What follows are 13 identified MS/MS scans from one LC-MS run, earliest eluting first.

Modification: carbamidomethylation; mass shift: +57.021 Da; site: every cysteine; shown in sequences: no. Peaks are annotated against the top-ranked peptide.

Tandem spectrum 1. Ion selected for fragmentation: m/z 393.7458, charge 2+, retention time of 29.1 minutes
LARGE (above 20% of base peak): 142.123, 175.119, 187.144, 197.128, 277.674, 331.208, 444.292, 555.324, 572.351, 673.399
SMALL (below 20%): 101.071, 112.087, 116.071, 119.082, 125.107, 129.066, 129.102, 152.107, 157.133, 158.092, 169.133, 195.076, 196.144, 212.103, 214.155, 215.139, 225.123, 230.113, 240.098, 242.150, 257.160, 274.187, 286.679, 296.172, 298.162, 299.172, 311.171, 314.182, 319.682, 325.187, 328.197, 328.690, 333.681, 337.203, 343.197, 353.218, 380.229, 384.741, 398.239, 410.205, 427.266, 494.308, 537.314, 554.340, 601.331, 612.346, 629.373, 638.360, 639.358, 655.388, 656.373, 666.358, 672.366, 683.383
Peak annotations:
  572.351 y5
  673.399 y6
  444.292 y4
  331.208 y3
  187.144 a2
  175.119 y1
  555.324 y5-NH3
  197.128 b2-H2O
  215.139 b2
  101.071 immonium Q
  230.113 TQ internal
  325.187 b3-H2O
  314.182 y3-NH3
  214.155 QL-CO internal
  655.388 y6-H2O
  158.092 y1-NH3
  427.266 y4-NH3
  343.197 b3
  656.373 y6-NH3
  274.187 y2
  212.103 TQ-H2O internal
  328.690 y6-NH3++
  384.741 p-H2O++
  257.160 y2-NH3
  337.203 y6++
  242.150 QL internal
  299.172 QLG internal
  286.679 y5++
  112.087 immonium R-NH3
  328.197 y6-H2O++
  398.239 QLGV internal
What it could be:
- LTQLGVR: very high

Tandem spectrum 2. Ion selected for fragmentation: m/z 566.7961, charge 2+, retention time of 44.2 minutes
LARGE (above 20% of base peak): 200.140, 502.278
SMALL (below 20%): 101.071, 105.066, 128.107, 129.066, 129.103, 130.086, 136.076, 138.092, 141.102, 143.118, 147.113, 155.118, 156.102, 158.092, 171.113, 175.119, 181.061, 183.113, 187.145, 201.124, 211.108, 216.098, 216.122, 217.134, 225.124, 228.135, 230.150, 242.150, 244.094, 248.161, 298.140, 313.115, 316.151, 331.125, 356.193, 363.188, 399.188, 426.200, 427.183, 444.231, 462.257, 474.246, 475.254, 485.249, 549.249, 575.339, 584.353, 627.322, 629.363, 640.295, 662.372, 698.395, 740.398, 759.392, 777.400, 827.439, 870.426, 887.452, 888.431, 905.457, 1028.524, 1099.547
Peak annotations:
  200.140 a2
  248.161 y2
  888.431 y8-NH3
  777.400 y7
  905.457 y8
  363.188 y3
  662.372 y6
  147.113 y1
  129.103 y1-H2O
  228.135 b2
  462.257 y4
  101.071 immonium Q
  130.086 y1-NH3
  298.140 DSL-H2O internal
  444.231 y8-H2O++
  313.115 QDS-H2O internal
  316.151 DSL internal
  356.193 b3
  230.150 y2-H2O
  575.339 y5
  887.452 y8-H2O
  759.392 y7-H2O
  331.125 QDS internal
  211.108 b2-NH3
What it could be:
- NLQDSLVDTK: very high

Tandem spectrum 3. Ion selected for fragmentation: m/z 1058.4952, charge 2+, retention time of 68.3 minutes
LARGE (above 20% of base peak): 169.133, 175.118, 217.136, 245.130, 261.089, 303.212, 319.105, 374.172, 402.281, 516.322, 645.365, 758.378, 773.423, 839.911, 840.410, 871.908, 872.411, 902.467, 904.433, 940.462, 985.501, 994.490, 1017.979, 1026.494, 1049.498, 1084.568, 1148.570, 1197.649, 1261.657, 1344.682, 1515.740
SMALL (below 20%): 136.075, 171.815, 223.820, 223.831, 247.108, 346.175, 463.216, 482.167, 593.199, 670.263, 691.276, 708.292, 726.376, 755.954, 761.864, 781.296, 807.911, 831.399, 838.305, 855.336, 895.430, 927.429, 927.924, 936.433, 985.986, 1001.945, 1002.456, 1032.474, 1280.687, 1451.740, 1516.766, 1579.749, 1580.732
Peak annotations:
  985.501 y8-CH4SO
  1049.498 y8
  175.118 y1
  1026.494 p-CH4SO++
  374.172 b3
  1084.568 y9-CH4SO
  217.136 a2
  1148.570 y9
  245.130 b2
  773.423 y6
  902.467 y7
  1197.649 y10-CH4SO
  303.212 y2
  1261.657 y10
  840.410 y14-CH4SO++ 13C
  872.411 y14++ 13C
  516.322 y4
  904.433 y15-CH4SO++
  839.911 y14-CH4SO++
  871.908 y14++
  645.365 y5
  1344.682 y11-CH4SO
  261.089 ME internal
  402.281 y3
  319.105 GNM[+15.9949] internal
  1579.749 y13
  927.924 y15-NH3++
  936.433 y15++
  855.336 b7
  482.167 YGNM[+15.9949] internal
  691.276 b6-NH3
  838.305 b7-NH3
  136.075 immonium Y
  1032.474 y8-NH3
  927.429 y15-H2O++
  761.864 y12++
  1001.945 y16++
  247.108 VM[+15.9949] internal
  708.292 b6
  346.175 a3
What it could be:
- LMEYGNM[+15.9949]LVM[+15.9949]EQENVKR: very high

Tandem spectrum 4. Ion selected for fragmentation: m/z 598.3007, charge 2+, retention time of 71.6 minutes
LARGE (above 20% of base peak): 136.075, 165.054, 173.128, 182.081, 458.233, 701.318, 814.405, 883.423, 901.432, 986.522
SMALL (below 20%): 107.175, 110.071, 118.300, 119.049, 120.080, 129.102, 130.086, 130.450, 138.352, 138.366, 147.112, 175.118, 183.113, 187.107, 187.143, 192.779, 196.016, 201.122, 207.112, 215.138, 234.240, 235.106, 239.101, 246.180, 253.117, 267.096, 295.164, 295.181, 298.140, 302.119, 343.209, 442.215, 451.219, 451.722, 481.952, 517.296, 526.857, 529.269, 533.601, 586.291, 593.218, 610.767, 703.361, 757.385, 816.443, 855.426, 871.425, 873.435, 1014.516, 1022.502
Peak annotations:
  701.318 b7
  883.423 b9-H2O
  901.432 b9
  136.075 immonium Y
  182.081 y1
  458.233 b4
  173.128 LS-CO internal
  986.522 a10
  814.405 b8
  295.164 y2
  586.291 b6
  1014.516 b10
  201.122 LS internal
  529.269 b5
  442.215 b9-H2O++
  451.722 b9++ 13C
  183.113 LS-H2O internal
  451.219 b9++
  873.435 a9
  343.209 b3
  187.107 SV internal
What it could be:
- RSVDAGDLSLY: very high

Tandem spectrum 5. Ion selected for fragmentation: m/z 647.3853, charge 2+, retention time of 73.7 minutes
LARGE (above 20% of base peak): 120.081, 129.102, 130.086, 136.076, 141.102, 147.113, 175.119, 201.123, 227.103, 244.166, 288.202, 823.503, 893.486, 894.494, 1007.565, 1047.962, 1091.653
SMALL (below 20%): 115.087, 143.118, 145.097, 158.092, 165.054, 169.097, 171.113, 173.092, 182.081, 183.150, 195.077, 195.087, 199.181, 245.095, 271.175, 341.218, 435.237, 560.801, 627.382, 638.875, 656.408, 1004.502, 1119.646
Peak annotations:
  175.119 y1
  823.503 y7
  288.202 y2
  894.494 b9 13C
  893.486 b9
  1091.653 a11
  627.382 y5
  638.875 p-NH3++
  143.118 a2
  1119.646 b11
  171.113 b2
  271.175 y2-NH3
  158.092 y1-NH3
What it could be:
- GLSGRPVPEILR: very high

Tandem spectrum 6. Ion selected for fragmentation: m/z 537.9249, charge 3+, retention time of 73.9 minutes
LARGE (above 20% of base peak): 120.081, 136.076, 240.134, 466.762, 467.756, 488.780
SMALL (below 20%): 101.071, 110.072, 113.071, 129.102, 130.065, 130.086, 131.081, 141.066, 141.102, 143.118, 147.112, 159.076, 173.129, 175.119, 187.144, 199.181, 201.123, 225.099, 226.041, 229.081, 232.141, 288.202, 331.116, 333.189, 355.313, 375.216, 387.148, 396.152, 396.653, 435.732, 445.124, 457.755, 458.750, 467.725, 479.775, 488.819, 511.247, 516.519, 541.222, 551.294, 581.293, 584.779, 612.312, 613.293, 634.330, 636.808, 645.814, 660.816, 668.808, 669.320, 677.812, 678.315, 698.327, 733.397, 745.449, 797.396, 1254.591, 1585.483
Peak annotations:
  120.081 immonium F
  240.134 b3-H2O
  634.330 y6-CH4SO
  175.119 y1
  613.293 y11++
  733.397 y7-CH4SO
  110.072 immonium H
  698.327 y6
  131.081 a2
  797.396 y7
  141.066 b2-H2O
  678.315 b7
  677.812 y12++
  551.294 y5
  581.293 y11-CH4SO++
  159.076 b2
  584.779 y10++
  511.247 y9++
  232.141 y2
  668.808 y12-H2O++
  645.814 y12-CH4SO++
  333.189 y3
What it could be:
- GTVEGFSHVM[+15.9949]FATGR: very high

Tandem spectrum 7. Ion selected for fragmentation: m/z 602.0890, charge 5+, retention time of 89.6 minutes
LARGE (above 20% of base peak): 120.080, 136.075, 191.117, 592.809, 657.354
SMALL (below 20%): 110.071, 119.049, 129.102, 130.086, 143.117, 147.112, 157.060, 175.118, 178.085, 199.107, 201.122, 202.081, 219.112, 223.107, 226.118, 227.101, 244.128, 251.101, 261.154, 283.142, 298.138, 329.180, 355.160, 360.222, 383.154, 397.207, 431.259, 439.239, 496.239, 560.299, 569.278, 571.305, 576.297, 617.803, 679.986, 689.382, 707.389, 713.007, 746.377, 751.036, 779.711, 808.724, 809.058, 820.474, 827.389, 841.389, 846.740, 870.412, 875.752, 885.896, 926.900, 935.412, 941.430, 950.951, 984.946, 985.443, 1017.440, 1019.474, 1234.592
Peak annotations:
  136.075 immonium Y
  120.080 immonium F
  191.117 a2
  657.354 y6
  261.154 y2
  223.107 YS-CO internal
  129.102 y1-H2O
  329.180 y6++
  219.112 b2
  110.071 immonium H
  147.112 y1
  251.101 YS internal
  809.058 y22+++ 13C
  202.081 SN internal
  298.138 PEA internal
  846.740 y23+++
  130.086 y1-NH3
  679.986 y18+++
  779.711 y21+++
  431.259 y4
  875.752 y24+++
  950.951 y17++
  244.128 y2-NH3
  227.101 PE internal
  1019.474 y18++
  199.107 PE-CO internal
  617.803 y11++
  397.207 VPEA internal
  560.299 y5
  808.724 y22+++
  360.222 y3
  569.278 y10++
  201.122 SL internal
  885.896 y16-NH3++
  713.007 y19+++
  1234.592 y11
What it could be:
- AFYSNSSLVHLQAGHCPHDEVPEAVNK: very high

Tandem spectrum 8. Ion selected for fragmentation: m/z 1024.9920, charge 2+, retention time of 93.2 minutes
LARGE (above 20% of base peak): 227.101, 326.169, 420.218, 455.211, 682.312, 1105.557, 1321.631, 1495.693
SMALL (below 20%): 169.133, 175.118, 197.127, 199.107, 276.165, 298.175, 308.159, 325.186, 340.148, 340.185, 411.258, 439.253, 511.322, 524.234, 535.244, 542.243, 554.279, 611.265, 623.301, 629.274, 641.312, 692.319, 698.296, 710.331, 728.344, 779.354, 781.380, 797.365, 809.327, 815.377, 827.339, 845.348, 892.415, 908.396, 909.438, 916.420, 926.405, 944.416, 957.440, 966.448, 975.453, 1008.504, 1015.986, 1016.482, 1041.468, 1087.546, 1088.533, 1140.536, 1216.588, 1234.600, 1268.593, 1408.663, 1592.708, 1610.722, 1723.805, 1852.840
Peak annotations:
  1105.557 y10
  420.218 y4
  455.211 PELD internal
  227.101 PE internal
  326.169 b3
  682.312 y6
  1495.693 y14
  1321.631 y12
  340.185 PEL internal
  1408.663 y13
  975.453 y18++
  1234.600 y11
  1610.722 y15
  781.380 y7
  909.438 y8
  169.133 a2
  554.279 b5
  197.127 b2
  944.416 b9
  535.244 y5
  926.405 b9-H2O
  439.253 b4
  411.258 a4
  199.107 PE-CO internal
  542.243 PELDS internal
  1723.805 y16
  1016.482 p-NH3++
  641.312 b6
  1008.504 y9
  1088.533 y10-NH3
  966.448 y18-H2O++
  797.365 b8-H2O
  175.118 y1
  710.331 b7-H2O
  1852.840 y17
  1015.986 p-H2O++
  623.301 b6-H2O
  1041.468 b10
  1268.593 b12
  276.165 y2
  892.415 y8-NH3
  308.159 b3-H2O
  1216.588 y11-H2O
  1140.536 b11
  325.186 PVQ internal
  629.274 PELDSS internal
  1087.546 y10-H2O
  298.175 a3
  1592.708 y15-H2O
  916.420 a9
  728.344 b7
  815.377 b8
What it could be:
- VPELDSSSEPVQVFDGSTR: very high

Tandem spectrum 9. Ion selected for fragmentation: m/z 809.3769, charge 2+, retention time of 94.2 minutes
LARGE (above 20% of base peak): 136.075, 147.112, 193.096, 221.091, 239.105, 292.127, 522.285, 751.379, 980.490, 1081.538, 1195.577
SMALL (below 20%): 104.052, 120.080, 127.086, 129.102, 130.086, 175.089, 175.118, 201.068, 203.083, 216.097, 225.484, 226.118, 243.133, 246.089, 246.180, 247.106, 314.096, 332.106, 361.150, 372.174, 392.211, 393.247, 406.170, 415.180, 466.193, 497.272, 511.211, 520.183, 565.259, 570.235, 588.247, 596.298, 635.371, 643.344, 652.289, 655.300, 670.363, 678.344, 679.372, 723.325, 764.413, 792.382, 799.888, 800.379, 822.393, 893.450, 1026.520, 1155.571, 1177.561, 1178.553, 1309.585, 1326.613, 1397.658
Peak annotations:
  193.096 a2
  292.127 b3
  221.091 b2
  1195.577 y10
  980.490 y8
  1081.538 y9
  136.075 immonium Y
  147.112 y1
  522.285 y4
  393.247 y3
  1326.613 y11
  1178.553 y10-NH3
  129.102 y1-H2O
  893.450 y7
  130.086 y1-NH3
  246.180 y2
  764.413 y6
  1177.561 y10-H2O
  216.097 NT internal
  635.371 y5
  120.080 immonium F
  203.083 b2-H2O
  246.089 MN internal
  1397.658 y12
  655.300 y11-NH3++
  243.133 EL internal
  104.052 immonium M
  520.183 b5-NH3
  1309.585 y11-NH3
  372.174 EEL internal
What it could be:
- GYAMNTSEELEFVK: very high

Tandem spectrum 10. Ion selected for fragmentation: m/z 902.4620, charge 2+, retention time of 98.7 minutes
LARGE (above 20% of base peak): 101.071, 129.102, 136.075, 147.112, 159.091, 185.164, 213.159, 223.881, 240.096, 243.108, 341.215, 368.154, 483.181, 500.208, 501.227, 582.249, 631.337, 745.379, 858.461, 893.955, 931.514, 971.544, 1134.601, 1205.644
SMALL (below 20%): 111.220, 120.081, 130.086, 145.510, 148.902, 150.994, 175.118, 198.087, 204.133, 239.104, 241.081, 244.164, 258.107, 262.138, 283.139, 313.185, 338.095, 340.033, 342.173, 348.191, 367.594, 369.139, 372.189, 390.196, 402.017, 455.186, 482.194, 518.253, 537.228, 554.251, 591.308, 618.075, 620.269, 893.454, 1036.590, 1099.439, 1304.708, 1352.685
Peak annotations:
  1205.644 y10
  858.461 y7
  582.249 b5-NH3
  971.544 y8
  745.379 y6
  1134.601 y9
  136.075 immonium Y
  240.096 b2-H2O
  483.181 b4-NH3
  341.215 ILN internal
  893.955 p-H2O++ 13C
  147.112 y1
  101.071 a1
  368.154 b3-H2O
  631.337 y5
  129.102 y1-H2O
  243.108 QN internal
  500.208 b4
  501.227 y4-NH3
  258.107 b2
  893.454 p-H2O++
  482.194 b4-H2O
  241.081 b2-NH3
  1304.708 y11
  390.196 y3
  369.139 b3-NH3
  130.086 y1-NH3
  262.138 y2
  348.191 AYI internal
  518.253 y4
  342.173 QNV internal
  372.189 y3-H2O
What it could be:
- QEQNVAYILNLQQDK: very high

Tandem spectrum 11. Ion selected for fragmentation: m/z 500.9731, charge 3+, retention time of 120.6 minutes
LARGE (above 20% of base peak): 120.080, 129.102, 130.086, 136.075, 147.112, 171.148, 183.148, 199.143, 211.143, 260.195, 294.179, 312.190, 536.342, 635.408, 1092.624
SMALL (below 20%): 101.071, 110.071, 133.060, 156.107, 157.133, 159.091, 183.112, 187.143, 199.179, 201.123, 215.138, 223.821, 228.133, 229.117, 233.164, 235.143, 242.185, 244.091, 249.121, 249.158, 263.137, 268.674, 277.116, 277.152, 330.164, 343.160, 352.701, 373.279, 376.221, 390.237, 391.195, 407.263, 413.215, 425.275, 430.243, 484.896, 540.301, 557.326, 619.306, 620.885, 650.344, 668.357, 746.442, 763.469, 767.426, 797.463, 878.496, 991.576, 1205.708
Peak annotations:
  171.148 a2
  183.148 PI-CO internal
  536.342 y4
  312.190 PIT internal
  211.143 PI internal
  147.112 y1
  260.195 y2
  136.075 immonium Y
  130.086 y1-NH3
  199.143 b2
  129.102 y1-H2O
  1092.624 y9
  294.179 PIT-H2O internal
  635.408 y5
  540.301 PITLD internal
  373.279 y3
  187.143 y3++
  746.442 y6-NH3
  249.158 YL-CO internal
  244.091 DQ internal
  878.496 y7
  215.138 IT internal
  277.152 YL internal
  668.357 PITLDQ internal
  101.071 immonium Q
  343.160 DQV internal
  763.469 y6
  425.275 PITL internal
  376.221 VYL internal
  991.576 y8
  263.137 VY internal
  391.195 QVY internal
  242.185 y2-H2O
  330.164 TLD internal
  268.674 y4++
  201.123 LD-CO internal
  1205.708 y10
  228.133 QV internal
  390.237 YLL internal
  235.143 VY-CO internal
  229.117 LD internal
What it could be:
- VVPITLDQVYLLK: very high

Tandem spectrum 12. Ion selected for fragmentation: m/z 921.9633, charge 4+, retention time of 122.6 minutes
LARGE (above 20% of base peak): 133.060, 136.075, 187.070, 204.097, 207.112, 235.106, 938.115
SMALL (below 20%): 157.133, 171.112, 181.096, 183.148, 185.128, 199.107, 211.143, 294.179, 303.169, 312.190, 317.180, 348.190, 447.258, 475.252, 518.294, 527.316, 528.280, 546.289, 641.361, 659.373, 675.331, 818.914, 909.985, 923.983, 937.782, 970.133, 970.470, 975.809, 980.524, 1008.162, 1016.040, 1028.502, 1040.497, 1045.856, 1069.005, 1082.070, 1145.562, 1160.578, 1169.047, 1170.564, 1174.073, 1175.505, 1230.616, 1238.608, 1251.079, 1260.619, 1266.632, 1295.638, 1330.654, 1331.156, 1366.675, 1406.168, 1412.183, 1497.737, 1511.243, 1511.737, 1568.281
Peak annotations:
  133.060 y1
  207.112 a2
  235.106 b2
  204.097 y2
  187.070 y2-NH3
  136.075 immonium Y
  294.179 LPT-H2O internal
  348.190 b3
  317.180 y3
  312.190 LPT internal
  546.289 b5
  181.096 PT-H2O internal
  157.133 LA-CO internal
  199.107 PT internal
  675.331 PTLYAE internal
  185.128 LA internal
  659.373 b6
  475.252 YLPT internal
  528.280 y9++
  171.112 PT-CO internal
  1266.632 y11-NH3
  183.148 LP-CO internal
  641.361 y6
  211.143 LP internal
  527.316 y5
  518.294 a5
  1170.564 y10
  1082.070 y19++
What it could be:
- AYLPTLYAEGPSGSDPDRVLAIDIDEERNPILAN: high

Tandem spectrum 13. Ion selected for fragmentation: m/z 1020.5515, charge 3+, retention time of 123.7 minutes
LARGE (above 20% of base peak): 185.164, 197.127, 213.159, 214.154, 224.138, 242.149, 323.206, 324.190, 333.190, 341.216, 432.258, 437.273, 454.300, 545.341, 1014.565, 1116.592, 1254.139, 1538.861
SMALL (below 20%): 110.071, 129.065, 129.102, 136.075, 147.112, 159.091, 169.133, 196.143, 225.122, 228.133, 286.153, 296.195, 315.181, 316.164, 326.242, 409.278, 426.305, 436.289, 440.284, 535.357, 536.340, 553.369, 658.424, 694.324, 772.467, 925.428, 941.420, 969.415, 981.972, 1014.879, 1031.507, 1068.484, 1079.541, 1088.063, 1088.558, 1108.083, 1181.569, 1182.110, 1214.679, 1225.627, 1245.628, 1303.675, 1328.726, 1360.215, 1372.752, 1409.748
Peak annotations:
  214.154 a2
  341.216 b3
  242.149 b2
  333.190 y2
  1254.139 y24++
  324.190 b3-NH3
  1538.861 y14
  454.300 b4
  437.273 b4-NH3
  323.206 b3-H2O
  432.258 y3
  1014.565 y9
  545.341 y4
  1116.592 y21++
  185.164 IV-CO internal
  213.159 IV internal
  224.138 b2-H2O
  436.289 b4-H2O
  1303.675 y25++
  1360.215 y26++
  1245.628 y24-NH3++
  1225.627 y23++
  440.284 NILV internal
  159.091 immonium W
  147.112 y1
  1409.748 y27++
  225.122 b2-NH3
  553.369 b5
  1014.879 p-NH3+++
  1182.110 y22++
  536.340 b5-NH3
  1214.679 y11
  326.242 IVL internal
  110.071 immonium H
  228.133 NI internal
  535.357 b5-H2O
  316.164 y2-NH3
  1328.726 y12
  129.102 y1-H2O
  426.305 a4
  772.467 y6
  1108.083 y21-NH3++
  658.424 y5
  286.153 VW internal
  315.181 y2-H2O
What it could be:
- QIVLVGSMGGTNINHPLNSIGNANILVWK: very high

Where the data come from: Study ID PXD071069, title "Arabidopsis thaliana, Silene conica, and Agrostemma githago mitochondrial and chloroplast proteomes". Recorded for this sample: organism: Arabidopsis thaliana; strain: Col-0; material: purified chloroplasts from rosette leaves; time: about 9 weeks after sowing; medium: potting mix, short day (10 h light); extract: PreOmics iST lysis, S-trap tryptic digest. Protein cleavage by trypsin. Setup: Q Exactive HF, HCD.